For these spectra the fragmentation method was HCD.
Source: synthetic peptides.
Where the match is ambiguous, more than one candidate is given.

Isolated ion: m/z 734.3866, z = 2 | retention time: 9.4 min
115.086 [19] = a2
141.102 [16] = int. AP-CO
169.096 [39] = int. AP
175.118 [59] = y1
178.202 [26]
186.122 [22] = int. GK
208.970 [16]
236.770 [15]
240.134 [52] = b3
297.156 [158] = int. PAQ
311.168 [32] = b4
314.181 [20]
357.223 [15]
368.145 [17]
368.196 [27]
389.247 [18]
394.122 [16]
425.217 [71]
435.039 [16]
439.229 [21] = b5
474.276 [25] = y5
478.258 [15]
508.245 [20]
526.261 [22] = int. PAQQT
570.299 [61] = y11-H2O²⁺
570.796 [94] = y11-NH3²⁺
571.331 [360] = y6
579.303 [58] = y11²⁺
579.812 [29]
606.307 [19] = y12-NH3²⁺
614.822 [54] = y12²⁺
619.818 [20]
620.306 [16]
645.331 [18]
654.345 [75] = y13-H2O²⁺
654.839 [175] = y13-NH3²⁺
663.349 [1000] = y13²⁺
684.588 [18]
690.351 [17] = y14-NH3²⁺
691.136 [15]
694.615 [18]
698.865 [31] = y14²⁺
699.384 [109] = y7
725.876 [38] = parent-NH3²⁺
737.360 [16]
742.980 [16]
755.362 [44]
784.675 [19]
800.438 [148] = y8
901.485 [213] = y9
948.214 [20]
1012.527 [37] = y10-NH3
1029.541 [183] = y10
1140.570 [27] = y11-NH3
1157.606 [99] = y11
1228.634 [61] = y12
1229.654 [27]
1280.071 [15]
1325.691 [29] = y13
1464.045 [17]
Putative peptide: AAPAQQTTQPGGGKR
Conf.: 0.99
Intensity explained: 85%; Bonds covered: 11 of 14